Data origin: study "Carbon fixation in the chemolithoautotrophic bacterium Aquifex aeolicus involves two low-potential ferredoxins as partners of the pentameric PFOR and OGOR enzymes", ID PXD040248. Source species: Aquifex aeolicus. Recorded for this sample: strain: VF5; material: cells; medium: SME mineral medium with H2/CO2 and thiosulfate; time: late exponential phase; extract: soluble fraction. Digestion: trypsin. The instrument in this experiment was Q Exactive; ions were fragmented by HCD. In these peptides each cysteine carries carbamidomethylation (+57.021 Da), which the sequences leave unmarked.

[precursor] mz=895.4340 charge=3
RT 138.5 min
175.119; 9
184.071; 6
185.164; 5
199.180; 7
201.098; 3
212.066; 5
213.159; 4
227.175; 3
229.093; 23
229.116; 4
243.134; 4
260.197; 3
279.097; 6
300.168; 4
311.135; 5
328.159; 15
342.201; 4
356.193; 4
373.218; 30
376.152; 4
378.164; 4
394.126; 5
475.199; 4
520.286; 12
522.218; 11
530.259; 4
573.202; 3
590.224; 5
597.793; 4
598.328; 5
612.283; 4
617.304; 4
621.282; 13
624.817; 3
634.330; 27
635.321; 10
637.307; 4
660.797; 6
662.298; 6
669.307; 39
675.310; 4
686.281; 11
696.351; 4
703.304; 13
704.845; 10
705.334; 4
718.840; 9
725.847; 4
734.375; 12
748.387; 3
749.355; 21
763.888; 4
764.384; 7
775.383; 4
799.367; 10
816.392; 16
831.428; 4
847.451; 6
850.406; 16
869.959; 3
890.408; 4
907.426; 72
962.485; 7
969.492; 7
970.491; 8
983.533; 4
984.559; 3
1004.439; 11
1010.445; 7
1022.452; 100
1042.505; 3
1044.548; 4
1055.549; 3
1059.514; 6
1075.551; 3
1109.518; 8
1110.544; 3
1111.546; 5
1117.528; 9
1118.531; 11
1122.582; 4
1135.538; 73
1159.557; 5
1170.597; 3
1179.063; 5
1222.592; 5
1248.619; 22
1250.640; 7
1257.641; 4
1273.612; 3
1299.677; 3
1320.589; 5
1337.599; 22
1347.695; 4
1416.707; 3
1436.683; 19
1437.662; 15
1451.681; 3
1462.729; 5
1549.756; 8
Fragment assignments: [(175.12, "y1"), (373.22, "y3"), (520.29, "y4"), (634.33, "y5"), (749.36, "y6"), (850.41, "y7"), (907.43, "y8"), (1022.45, "y9"), (1135.54, "y10"), (1248.62, "y11"), (624.82, "y11++"), (1347.70, "y12"), (1462.73, "y13"), (1179.06, "y20++"), (229.09, "b2"), (328.16, "b3"), (475.20, "b4"), (590.22, "b5"), (703.30, "b6"), (816.39, "b7"), (1059.51, "b9"), (530.26, "b9++"), (1222.59, "b10"), (1337.60, "b11"), (669.31, "b11++"), (1436.68, "b12"), (718.84, "b12++"), (1549.76, "b13"), (775.38, "b13++"), (356.19, "y3-NH3"), (617.30, "y5-NH3"), (890.41, "y8-NH3"), (1004.44, "y9-H2O"), (1117.53, "y10-H2O"), (212.07, "b2-NH3"), (311.14, "b3-NH3"), (573.20, "b5-NH3"), (686.28, "b6-NH3"), (799.37, "b7-NH3"), (1273.61, "b11-CH4SO"), (1320.59, "b11-NH3"), (660.80, "b11-NH3++"), (201.10, "a2"), (300.17, "a3"), (675.31, "a6"), (185.16, "internal VI-CO"), (199.18, "internal II-CO"), (213.16, "internal VI"), (227.18, "internal II"), (229.12, "internal DI"), (279.10, "internal DY"), (342.20, "internal DII"), (376.15, "internal M(ox)DI"), (378.16, "internal YDV"), (394.13, "internal DYD"), (522.22, "internal KDYD"), (1118.53, "y10-H2O iso1")]
ID: NNVM(ox)DIIKDYDVILDGTDNFPTR [high, 99%]
Modifications: oxidation on M4; Mass error: +0.1 ppm; Explained intensity: 76%; From protein: Molybdopterin-synthase adenylyltransferase (moeB, O67348); Location: 113-135; Neutral mass: 2683.280 Da; Order not shown by the fragments: K8-D9, P21-T22